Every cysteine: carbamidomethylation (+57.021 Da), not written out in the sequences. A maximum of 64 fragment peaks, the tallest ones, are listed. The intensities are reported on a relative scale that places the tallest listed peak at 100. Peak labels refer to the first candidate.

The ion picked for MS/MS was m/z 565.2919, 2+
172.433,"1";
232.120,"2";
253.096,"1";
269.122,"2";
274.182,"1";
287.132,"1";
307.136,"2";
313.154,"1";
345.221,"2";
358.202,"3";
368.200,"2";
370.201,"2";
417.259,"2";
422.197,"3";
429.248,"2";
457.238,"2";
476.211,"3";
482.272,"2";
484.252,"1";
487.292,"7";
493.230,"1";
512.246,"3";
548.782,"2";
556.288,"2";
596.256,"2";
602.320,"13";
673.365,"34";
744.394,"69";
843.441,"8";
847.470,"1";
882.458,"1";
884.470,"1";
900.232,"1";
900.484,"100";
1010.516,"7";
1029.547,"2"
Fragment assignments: 274.182 y2 +VR; 345.221 y3 +A; 487.292 y5 +AA; 602.320 y6 +D; 673.365 y7 +A; 744.394 y8 +A; 900.484 y10 +GV; 287.132 b3 +TQG; 457.238 b5 +VA; 882.458 y10-H2O; 1010.516 y11-H2O; 269.122 b3-H2O; 556.288 precursor-H2O^2
Suggested sequence: TQGVAADAAAVR, very strong
Modified residues: none; Elemental formula: C46H80N16O17; Error: -17.2 ppm; Explained intensity: 83%; Organism: Periconia digitata; Order not shown by the fragments: T1-Q2, V11-R12

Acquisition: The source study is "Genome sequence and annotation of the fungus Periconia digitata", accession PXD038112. The biological material was derived from Periconia digitata. Experimental condition: strain: Y3 (CNCM I-4278); material: mycelium. Digestion was done with trypsin. These spectra were measured on timsTOF Pro.